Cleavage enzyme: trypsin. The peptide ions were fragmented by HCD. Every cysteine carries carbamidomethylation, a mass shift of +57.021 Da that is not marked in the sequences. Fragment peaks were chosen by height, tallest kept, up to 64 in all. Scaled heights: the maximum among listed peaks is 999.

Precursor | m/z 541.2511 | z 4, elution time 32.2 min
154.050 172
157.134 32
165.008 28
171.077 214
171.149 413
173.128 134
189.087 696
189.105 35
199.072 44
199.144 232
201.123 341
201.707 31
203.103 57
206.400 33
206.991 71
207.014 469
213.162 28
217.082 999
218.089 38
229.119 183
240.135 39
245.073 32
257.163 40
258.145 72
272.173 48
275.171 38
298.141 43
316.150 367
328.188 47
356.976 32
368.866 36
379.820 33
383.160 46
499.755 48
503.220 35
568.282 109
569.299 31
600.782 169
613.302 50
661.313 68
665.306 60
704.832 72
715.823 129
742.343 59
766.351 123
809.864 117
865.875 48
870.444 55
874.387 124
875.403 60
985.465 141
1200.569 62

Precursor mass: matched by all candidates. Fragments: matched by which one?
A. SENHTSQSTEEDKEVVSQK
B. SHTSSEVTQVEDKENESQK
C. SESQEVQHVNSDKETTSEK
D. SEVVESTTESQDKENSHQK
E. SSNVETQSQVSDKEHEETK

Option D. The b and y ion matches total 2 for A, 2 for B, 1 for C, 14 for D and 2 for E.

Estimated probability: 0.99
Peak assignments: y2 +QK 275.171; y5 +NSH 613.302; y6 +E 742.343; y7 +K 870.444; y8 +D 985.465; y10 +SQ 1200.569; y10 2+ 600.782; y11 2+ +E 665.306; y12 2+ +T 715.823; y13 2+ +T 766.351; y14 2+ +S 809.864; y15 2+ +E 874.387; b2 +SE 217.082; b3 +V 316.150; y2-NH3 258.145; y15-NH3 2+ 865.875; b2-H2O 199.072; b3-H2O 298.141; a2 189.087; internal-VV-CO 171.149; internal-VV 199.144; internal-EV-CO 201.123; internal-TT 203.103; internal-EV 229.119; internal-EVV 328.188